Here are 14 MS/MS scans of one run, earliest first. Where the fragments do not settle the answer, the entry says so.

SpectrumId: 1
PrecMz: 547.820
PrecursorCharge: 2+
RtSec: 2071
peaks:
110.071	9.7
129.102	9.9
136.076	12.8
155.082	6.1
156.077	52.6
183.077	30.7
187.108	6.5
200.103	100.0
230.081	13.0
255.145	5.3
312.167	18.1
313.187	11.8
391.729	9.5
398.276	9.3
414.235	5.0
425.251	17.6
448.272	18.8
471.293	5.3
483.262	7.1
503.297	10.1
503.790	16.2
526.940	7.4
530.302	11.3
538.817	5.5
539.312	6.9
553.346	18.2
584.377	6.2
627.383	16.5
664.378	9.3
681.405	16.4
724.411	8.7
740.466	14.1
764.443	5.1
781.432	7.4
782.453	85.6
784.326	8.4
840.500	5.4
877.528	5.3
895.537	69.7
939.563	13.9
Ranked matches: {"AQITQKIGVH": "almost certain"}
PTMs: none | Elemental formula: C48H83N15O14 | Source protein: Ubiquitin-like protein ISG15 (ISG15, P05161) | Neutral mass: 1093.625 Da
Peak labels:
110.071,imm. H
156.077,y1
183.077,b2-NH3
200.103,b2
255.145,y2
312.167,y3
313.187,b3
391.729,y7 2+
398.276,int. KIGV
414.235,b4
425.251,y4
448.272,y8 2+
471.293,int. ITQK
503.297,y9-H2O 2+
503.790,y9-NH3 2+
538.817,parent-H2O 2+
539.312,parent-NH3 2+
553.346,y5
664.378,y6-NH3
681.405,y6
764.443,y7-H2O
782.453,y7
840.500,b8
877.528,y8-H2O
895.537,y8
939.563,b9

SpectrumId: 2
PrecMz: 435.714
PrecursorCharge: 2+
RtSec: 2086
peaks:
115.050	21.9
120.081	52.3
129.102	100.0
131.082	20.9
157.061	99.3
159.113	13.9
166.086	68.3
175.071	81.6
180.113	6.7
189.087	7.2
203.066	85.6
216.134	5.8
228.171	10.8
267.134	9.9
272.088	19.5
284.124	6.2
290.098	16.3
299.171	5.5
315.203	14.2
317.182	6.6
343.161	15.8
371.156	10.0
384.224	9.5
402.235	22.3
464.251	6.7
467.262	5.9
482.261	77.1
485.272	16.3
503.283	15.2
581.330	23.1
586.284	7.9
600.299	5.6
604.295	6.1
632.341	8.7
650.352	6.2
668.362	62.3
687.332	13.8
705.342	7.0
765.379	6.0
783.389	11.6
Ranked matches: {"SDSVKSTF": "almost certain"}
PTMs: none | Elemental formula: C37H59N9O15 | Source protein: Cell cycle progression protein 1 (CCPG1, Q9ULG6) | Neutral mass: 869.413 Da
Peak labels:
120.081,imm. F
166.086,y1
175.071,a2
189.087,int. ST
203.066,b2
216.134,int. KS
228.171,int. VK
267.134,y2
272.088,b3-H2O
290.098,b3
299.171,int. KST-H2O
315.203,int. SVK
317.182,int. KST
371.156,b4-H2O
402.235,int. SVKS
464.251,y4-H2O
482.261,y4
581.330,y5
586.284,b6-H2O
604.295,b6
650.352,y6-H2O
668.362,y6
687.332,b7-H2O
705.342,b7
765.379,y7-H2O
783.389,y7

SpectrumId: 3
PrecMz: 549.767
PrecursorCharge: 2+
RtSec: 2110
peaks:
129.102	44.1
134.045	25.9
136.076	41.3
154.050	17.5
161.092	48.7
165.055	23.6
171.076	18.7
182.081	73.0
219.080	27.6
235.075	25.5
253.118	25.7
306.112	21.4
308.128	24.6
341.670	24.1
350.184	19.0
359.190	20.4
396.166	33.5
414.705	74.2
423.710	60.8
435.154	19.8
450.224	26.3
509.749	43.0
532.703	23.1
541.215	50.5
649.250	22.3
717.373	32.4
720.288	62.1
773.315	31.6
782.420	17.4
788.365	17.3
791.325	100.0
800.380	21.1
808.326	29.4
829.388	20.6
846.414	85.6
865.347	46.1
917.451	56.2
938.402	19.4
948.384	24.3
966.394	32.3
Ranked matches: {"QLRATM(+15.99)EAY": "highly likely"}
PTMs: oxidation on M6 | Elemental formula: C46H75N13O16S | Source protein: Annexin A7 (ANXA7, P20073) | Neutral mass: 1097.519 Da
Peak labels:
136.076,imm. Y
182.081,y1
253.118,y2
350.184,b6-H2O 2+
359.190,b6 2+
414.705,b7-H2O 2+
423.710,b7 2+
450.224,b8-H2O 2+
717.373,b6
782.420,b7-CH4SO
829.388,b7-NH3
846.414,b7
917.451,b8

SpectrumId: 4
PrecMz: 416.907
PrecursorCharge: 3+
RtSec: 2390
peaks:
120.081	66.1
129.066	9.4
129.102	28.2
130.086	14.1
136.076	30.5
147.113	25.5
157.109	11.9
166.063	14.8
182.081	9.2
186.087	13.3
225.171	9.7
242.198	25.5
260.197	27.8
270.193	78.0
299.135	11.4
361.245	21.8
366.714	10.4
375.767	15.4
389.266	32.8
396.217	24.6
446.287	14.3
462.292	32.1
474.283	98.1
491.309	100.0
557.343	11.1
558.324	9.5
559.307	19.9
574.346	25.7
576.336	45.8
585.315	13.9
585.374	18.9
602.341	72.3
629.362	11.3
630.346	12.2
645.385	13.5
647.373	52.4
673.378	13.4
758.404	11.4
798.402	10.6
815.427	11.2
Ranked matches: {"RIFGQANTTLK": "almost certain"}
PTMs: none | Elemental formula: C55H93N17O16 | Source protein: Long-chain-fatty-acid--CoA ligase 1 (ACSL1, P33121) | Neutral mass: 1247.699 Da
Peak labels:
120.081,imm. F
129.102,y1-H2O
130.086,y1-NH3
147.113,y1
186.087,int. GQ
242.198,a2
260.197,y2
270.193,b2
361.245,y3
389.266,a3
446.287,a4
462.292,y4
474.283,b4
558.324,y5-H2O
559.307,y5-NH3
574.346,a5
576.336,y5
585.315,b5-NH3
602.341,b5
629.362,y6-H2O
630.346,y6-NH3
645.385,a6
647.373,y6
673.378,b6
758.404,y7-NH3
815.427,y8-NH3

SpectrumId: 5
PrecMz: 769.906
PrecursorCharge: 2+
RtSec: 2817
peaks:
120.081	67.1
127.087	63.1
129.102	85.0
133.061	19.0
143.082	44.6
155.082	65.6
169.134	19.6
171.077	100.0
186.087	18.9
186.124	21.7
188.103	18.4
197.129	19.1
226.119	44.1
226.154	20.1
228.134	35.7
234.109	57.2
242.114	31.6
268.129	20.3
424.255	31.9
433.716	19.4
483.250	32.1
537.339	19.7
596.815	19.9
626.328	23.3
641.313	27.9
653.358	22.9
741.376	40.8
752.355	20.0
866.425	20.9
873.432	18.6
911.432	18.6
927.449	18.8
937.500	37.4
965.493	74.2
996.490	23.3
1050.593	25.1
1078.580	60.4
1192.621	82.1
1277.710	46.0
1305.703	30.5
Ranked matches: {"ANRGQNQPVLNITN": "almost certain"}
PTMs: none | Elemental formula: C63H107N23O22 | Source protein: Carbamoyl-phosphate synthase [ammonia], mitochondrial (CPS1, P31327) | Neutral mass: 1537.797 Da
Peak labels:
133.061,y1
186.087,b2
234.109,y2
424.255,int. PVLN
433.716,b8 2+
483.250,b9 2+
537.339,int. PVLNI
596.815,b11 2+
641.313,b6
653.358,b12 2+
866.425,b8
937.500,a9
965.493,b9
1078.580,b10
1192.621,b11
1277.710,a12
1305.703,b12

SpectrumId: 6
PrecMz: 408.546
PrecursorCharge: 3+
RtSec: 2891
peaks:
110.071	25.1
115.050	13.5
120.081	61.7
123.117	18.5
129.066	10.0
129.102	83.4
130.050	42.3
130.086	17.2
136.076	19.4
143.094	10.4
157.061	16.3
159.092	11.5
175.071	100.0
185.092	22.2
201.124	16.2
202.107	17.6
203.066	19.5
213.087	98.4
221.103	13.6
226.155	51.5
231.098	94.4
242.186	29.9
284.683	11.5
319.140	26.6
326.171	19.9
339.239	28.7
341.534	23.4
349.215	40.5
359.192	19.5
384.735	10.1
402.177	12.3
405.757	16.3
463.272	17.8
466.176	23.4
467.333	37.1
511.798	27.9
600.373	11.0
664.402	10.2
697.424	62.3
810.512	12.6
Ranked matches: {"KLFQQIM(+15.99)HY": "highly likely"}
PTMs: oxidation on M7 | Elemental formula: C57H86N14O14S | Source protein: Vacuolar protein sorting-associated protein 11 homolog (VPS11, Q9H270) | Neutral mass: 1222.616 Da
Peak labels:
110.071,imm. H
120.081,imm. F
136.076,imm. Y
242.186,b2
319.140,y2
402.177,y3-CH4SO
466.176,y3

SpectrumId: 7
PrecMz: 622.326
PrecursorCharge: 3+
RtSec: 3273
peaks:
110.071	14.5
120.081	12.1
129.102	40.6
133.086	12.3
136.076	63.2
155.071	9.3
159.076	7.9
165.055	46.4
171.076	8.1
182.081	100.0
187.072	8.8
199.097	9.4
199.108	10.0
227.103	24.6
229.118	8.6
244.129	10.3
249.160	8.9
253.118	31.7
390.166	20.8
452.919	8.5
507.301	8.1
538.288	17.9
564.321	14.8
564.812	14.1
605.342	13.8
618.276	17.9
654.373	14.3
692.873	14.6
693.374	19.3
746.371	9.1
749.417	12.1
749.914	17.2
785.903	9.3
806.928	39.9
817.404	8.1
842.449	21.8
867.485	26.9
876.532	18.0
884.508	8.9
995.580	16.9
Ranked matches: {"KIQFHNVKPEYLDAY": "almost certain"}
PTMs: none | Elemental formula: C88H129N21O24 | Source protein: Protein NipSnap homolog 1 (NIPSNAP1, Q9BPW8) | Neutral mass: 1863.956 Da
Peak labels:
110.071,imm. H
120.081,imm. F
136.076,imm. Y
159.076,int. DA-CO
182.081,y1
187.072,int. DA
199.108,int. PE-CO
227.103,int. PE
229.118,int. LD
253.118,y2
390.166,int. PEY
618.276,int. PEYLD
654.373,b5
692.873,b11 2+
693.374,b11 2+ M+1
749.417,b12 2+
749.914,b12 2+ M+1
806.928,b13 2+
842.449,b14 2+
867.485,b7
995.580,b8

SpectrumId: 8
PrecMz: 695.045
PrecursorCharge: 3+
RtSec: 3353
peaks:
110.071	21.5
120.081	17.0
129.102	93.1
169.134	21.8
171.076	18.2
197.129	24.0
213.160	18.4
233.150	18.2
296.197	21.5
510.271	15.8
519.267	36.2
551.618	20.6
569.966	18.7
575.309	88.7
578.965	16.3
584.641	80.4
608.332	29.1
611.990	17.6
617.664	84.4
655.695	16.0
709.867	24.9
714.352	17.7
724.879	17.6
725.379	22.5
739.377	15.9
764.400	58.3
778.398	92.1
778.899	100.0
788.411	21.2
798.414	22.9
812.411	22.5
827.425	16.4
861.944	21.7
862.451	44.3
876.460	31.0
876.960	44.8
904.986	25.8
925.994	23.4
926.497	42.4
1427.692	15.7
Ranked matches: {"KFLEEATRVSQEHPVVLT": "about even"}
Neutral mass: 2082.113 Da
Peak labels:
110.071,imm. H
120.081,imm. F
233.150,y2
709.867,b12 2+
778.398,b13 2+
778.899,b13 2+ M+1
876.460,b15 2+
876.960,b15 2+ M+1
925.994,b16 2+
926.497,b16 2+ M+1

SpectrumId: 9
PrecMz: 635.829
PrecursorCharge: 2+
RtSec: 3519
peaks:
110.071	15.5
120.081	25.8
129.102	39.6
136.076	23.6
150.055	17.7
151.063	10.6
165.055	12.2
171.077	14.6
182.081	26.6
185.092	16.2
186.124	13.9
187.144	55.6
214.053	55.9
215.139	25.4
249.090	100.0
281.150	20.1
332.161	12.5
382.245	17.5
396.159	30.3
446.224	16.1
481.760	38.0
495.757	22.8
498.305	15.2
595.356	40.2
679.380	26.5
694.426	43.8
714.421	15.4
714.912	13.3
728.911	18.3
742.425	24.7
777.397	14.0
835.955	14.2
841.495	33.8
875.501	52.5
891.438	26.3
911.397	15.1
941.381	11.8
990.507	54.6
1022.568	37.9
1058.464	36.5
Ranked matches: {"TM(+15.99)FPVGKNVVY": "almost certain"}
PTMs: oxidation on M2 | Elemental formula: C59H91N13O16S | Source protein: Complement component C7 (C7, P10643) | Neutral mass: 1269.643 Da
Peak labels:
120.081,imm. F
136.076,imm. Y
182.081,y1
185.092,b2-CH4SO
186.124,int. GK
249.090,b2
281.150,y2
332.161,b3-CH4SO
382.245,int. PVGK
396.159,b3
446.224,b8 2+
495.757,b9 2+
595.356,int. PVGKNV
679.380,y6
777.397,b7
875.501,y8
891.438,b8
990.507,b9
1022.568,y9

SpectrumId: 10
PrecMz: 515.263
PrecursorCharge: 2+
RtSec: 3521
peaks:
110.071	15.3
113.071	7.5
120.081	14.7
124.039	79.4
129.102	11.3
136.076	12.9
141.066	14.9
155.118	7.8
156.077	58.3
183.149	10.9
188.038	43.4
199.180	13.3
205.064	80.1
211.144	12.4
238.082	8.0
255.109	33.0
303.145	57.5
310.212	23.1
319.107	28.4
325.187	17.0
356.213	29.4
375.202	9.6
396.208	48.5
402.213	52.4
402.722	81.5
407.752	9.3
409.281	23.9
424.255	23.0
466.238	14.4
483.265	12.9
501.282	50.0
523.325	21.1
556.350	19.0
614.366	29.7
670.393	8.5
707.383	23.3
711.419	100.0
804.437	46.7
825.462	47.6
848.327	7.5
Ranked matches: {"GM(+15.99)NPIVVFH": "almost certain"}
PTMs: oxidation on M2 | Elemental formula: C47H72N12O12S | Source protein: Cytochrome P450 2C8 (CYP2C8, P10632) | Neutral mass: 1028.511 Da
Peak labels:
110.071,imm. H
120.081,imm. F
141.066,b2-CH4SO
156.077,y1
183.149,int. PI-CO
205.064,b2
211.144,int. PI
255.109,b3-CH4SO
303.145,y2
310.212,int. PIV
319.107,b3
325.187,int. NPI
356.213,y6 2+
402.213,y3
409.281,int. PIVV
424.255,int. NPIV
483.265,parent-CH4SO 2+
501.282,y4
556.350,int. PIVVF
614.366,y5
711.419,y6
825.462,y7

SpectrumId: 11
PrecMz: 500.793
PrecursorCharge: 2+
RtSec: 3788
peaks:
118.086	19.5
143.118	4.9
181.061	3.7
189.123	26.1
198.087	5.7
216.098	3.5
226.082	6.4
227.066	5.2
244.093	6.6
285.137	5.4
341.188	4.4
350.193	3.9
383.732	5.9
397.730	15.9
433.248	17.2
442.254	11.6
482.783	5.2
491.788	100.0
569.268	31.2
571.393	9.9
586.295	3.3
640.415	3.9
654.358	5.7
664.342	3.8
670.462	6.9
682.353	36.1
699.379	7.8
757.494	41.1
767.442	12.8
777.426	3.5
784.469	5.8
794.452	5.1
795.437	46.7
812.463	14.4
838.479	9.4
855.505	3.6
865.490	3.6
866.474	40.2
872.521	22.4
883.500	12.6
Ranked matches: {"QDSVRLLAV": "almost certain"}
PTMs: none | Elemental formula: C43H77N13O14 | Neutral mass: 999.571 Da
Peak labels:
118.086,y1
189.123,y2
216.098,a2
226.082,b2-H2O
227.066,b2-NH3
244.093,b2
285.137,b5-NH3 2+
341.188,b6-H2O 2+
350.193,b6 2+
397.730,b7-H2O 2+
433.248,b8-H2O 2+
442.254,b8 2+
491.788,parent-H2O 2+
569.268,b5-NH3
571.393,y5
586.295,b5
670.462,y6
682.353,b6-NH3
699.379,b6
757.494,y7
784.469,a7
794.452,b7-H2O
795.437,b7-NH3
812.463,b7
855.505,a8
865.490,b8-H2O
866.474,b8-NH3
872.521,y8
883.500,b8

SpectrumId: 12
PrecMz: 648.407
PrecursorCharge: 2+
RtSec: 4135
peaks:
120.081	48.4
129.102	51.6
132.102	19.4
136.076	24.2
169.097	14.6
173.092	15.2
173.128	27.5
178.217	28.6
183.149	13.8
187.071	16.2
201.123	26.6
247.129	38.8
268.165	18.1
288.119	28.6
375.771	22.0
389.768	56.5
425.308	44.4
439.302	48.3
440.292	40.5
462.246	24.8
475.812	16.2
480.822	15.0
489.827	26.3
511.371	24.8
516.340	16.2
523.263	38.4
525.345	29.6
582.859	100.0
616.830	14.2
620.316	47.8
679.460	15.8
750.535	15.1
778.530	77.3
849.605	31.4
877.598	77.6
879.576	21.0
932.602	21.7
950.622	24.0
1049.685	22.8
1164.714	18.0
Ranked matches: {"RLKLPAVVTADL": "almost certain"}
PTMs: none | Elemental formula: C59H106N16O16 | Source protein: Electron transfer flavoprotein subunit beta (ETFB, P38117) | Neutral mass: 1294.799 Da
Peak labels:
132.102,y1
169.097,int. PA
173.092,int. TA
173.128,int. VT-CO
187.071,int. AD
201.123,int. VT
247.129,y2
268.165,int. PAV
288.119,int. TAD
389.768,b7 2+
439.302,b8 2+
480.822,b9-H2O 2+
489.827,b9 2+
511.371,b4
516.340,b10-H2O 2+
525.345,b10 2+
582.859,b11 2+
679.460,b6
750.535,a7
778.530,b7
849.605,a8
877.598,b8
1049.685,b10
1164.714,b11

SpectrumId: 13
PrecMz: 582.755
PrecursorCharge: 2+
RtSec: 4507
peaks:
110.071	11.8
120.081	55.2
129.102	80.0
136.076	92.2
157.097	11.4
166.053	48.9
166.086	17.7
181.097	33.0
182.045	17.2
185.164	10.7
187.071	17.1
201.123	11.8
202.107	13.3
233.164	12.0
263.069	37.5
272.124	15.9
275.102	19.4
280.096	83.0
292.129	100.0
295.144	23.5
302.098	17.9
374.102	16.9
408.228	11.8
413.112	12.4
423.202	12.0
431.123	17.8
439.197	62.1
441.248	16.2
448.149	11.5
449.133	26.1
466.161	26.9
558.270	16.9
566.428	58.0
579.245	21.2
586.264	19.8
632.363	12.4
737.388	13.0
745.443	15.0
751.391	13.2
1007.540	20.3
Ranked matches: {"YQFFIGENM(+15.99)": "almost certain"}
PTMs: oxidation on M9 | Elemental formula: C54H73N11O16S | Source protein: Translationally-controlled tumor protein (TPT1, P13693) | Neutral mass: 1163.495 Da
Peak labels:
120.081,imm. F
136.076,imm. Y
166.053,y1
187.071,int. GE
263.069,y2-NH3
275.102,b2-NH3
280.096,y2
292.129,b2
295.144,int. FF
408.228,int. FFI
423.202,int. QFF
439.197,b3
448.149,y4-H2O
449.133,y4-NH3
466.161,y4
558.270,a4
579.245,y5
586.264,b4
Likely also present: GVDFIDVATKV, 2+, precursor 582.32. Ions: b2 157.097, b3 272.124, y6 632.363, y7 745.443, y9 1007.540

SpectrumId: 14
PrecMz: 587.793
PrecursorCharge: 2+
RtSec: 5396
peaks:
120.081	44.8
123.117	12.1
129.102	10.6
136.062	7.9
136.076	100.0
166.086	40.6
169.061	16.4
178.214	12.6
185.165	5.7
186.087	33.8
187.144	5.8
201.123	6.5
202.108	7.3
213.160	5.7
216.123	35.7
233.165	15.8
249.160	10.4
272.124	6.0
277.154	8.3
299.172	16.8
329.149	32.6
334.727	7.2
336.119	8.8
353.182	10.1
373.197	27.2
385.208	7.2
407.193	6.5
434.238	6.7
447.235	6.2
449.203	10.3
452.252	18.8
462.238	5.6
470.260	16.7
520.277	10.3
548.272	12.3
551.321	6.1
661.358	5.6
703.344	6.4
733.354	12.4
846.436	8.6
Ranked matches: {"GQIYGDVLYF": "almost certain"}
PTMs: none | Elemental formula: C57H79N11O16 | Source protein: 3-beta-hydroxysteroid-Delta(8),Delta(7)-isomerase (EBP, Q15125) | Neutral mass: 1173.571 Da
Peak labels:
120.081,imm. F
136.076,imm. Y
166.086,y1
169.061,b2-NH3
185.165,int. VL-CO
186.087,b2
213.160,int. VL
249.160,int. IY-CO
272.124,int. GDV
277.154,int. IY
299.172,b3
329.149,y2
336.119,int. YGD
385.208,int. GDVL
434.238,a4
449.203,int. IYGD
462.238,b4
733.354,b7
846.436,b8

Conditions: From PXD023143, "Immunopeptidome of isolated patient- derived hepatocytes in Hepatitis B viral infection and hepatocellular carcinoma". Biological source: Homo sapiens. The study maps HLA class I peptides presented by primary hepatocytes isolated from liver tissue of patients with HBV infection and/or hepatocellular carcinoma, to find HBV-derived and tumour-associated antigen peptides for immunotherapy. Hepatocytes from tumour-free and tumour tissues were isolated without perfusion, HLA-I complexes were immunoprecipitated, and the eluted peptides were identified by LC-MS/MS. Experimental condition: extract: HLA-I bound peptides (immunoprecipitation). A protease was not used on the sample before the peptides were measured. Fragmentation was carried out by HCD, with Orbitrap Fusion Lumos as the instrument.